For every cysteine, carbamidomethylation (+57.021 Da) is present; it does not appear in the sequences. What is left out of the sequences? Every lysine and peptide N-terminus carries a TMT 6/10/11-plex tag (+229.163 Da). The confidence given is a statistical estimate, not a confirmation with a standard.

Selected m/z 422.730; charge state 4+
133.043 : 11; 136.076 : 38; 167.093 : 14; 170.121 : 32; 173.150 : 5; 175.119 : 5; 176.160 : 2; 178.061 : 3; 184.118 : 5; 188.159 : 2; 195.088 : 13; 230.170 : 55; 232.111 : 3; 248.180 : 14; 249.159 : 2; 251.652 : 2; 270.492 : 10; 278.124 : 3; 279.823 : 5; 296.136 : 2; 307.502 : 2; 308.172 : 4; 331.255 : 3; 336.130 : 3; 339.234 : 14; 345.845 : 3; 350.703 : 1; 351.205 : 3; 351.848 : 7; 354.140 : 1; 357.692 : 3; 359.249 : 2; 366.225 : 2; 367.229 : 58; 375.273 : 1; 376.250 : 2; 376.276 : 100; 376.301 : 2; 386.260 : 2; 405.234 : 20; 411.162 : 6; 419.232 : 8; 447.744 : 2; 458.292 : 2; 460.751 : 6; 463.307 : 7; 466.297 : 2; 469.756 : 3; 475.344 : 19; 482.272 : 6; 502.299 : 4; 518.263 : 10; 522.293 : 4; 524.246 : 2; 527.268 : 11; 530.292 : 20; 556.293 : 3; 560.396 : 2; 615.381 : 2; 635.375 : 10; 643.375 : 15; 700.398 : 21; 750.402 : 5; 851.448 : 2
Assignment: HYLGHTDCVK
P(correct): 0.99
Modifications: only the fixed ones
Calculated monoisotopic mass: 1686.8918 Da
Intensity explained: 76%
Backbone bonds with an ion: 9 of 9
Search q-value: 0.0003
Source protein: Echinoderm microtubule-associated protein-like 4 (EML4, Q9HC35)
Protein positions: 304-313
Taxon: Homo sapiens
Measured neutral mass: 1686.891 Da
Order taken from the database: none
Fragment matches: 376.276 y1 | 475.344 y2 | 635.375 y3 | 750.402 y4 | 851.448 y5 | 367.229 b1 | 184.118 b1^2+ | 530.292 b2 | 643.375 b3 | 700.398 b4 | 350.703 b4^2+ | 419.232 b5^2+ | 279.823 b5^3+ | 469.756 b6^2+ | 527.268 b7^2+ | 351.848 b7^3+ | 359.249 y1-NH3 | 460.751 b6-H2O^2+ | 518.263 b7-H2O^2+ | 339.234 a1 | 502.299 a2 | 615.381 a3 | 167.093 internal GH-CO | 195.088 internal GH | 278.124 internal GHT-H2O | 296.136 internal GHT | 308.172 internal LGH | 336.130 internal HTD-H2O | 354.140 internal HTD | 411.162 internal GHTD | 133.043 immonium C(cam) | 136.076 immonium Y | 230.170 tag ion

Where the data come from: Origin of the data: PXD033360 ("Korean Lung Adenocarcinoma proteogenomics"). The origin of the sample is Homo sapiens. Conditions of this sample: material: lung tissue; clinical group: never-smoker lung adenocarcinoma without EGFR or ALK alteration; extract: tryptic peptides, high-pH reversed-phase fraction, global proteome; fraction: 23. The enzyme used for digestion was trypsin. Run on Q Exactive, fragmented with HCD.